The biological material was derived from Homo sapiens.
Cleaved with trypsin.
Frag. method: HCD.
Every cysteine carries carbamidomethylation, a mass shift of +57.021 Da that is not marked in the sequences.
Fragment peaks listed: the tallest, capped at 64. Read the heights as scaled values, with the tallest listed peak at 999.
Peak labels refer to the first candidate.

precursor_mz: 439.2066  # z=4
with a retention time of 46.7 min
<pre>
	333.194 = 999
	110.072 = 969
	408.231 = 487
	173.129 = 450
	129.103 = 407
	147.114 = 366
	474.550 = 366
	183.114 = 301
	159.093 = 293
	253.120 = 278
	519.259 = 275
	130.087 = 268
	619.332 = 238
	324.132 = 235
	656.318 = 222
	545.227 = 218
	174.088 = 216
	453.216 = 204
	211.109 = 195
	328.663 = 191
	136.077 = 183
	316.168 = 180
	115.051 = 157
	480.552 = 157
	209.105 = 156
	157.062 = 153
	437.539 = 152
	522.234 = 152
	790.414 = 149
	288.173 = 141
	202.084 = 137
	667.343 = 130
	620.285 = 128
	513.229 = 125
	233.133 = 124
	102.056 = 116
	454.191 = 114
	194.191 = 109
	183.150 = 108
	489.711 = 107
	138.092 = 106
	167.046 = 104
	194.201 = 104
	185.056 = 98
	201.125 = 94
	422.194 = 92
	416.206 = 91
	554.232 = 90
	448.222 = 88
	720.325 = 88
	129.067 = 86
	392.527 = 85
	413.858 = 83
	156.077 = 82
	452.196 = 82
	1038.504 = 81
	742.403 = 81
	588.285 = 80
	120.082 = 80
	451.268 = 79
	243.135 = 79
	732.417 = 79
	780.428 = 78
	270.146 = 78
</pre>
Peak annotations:
y1 +K: 147.11
y2 +W: 333.19
y3 +D: 448.22
y4 +A: 519.26
y5 +H: 656.32
y5(2+): 328.66
y10(2+): 620.29
y10(3+): 413.86
y11(3+) +A: 437.54
y12(2+) +E: 720.33
y12(3+): 480.55
b2 +NS: 202.08
y1-H2O: 129.10
y1-NH3: 130.09
y2-NH3: 316.17
y9-CH4SO: 1038.50
y10-CH4SO(2+): 588.29
b2-NH3: 185.06
a2: 174.09
internal-SI-CO: 173.13
internal-SI-H2O: 183.11
internal-SI: 201.13
internal-AH: 209.11
internal-IE: 243.14
internal-HAD: 324.13
imm(E): 102.06
imm(H): 110.07
imm(W): 159.09
Possible peptides:
1. NSIEAHM(+15.99)EAVHADWK | 99%
Molecular formula: C75H112N22O25S
Calculated monoisotopic mass: 1752.7890 Da
Error: +4.7 ppm
Neutral mass: 1752.797 Da
Order not fixed by the main ion series: N1-S2, H6-V10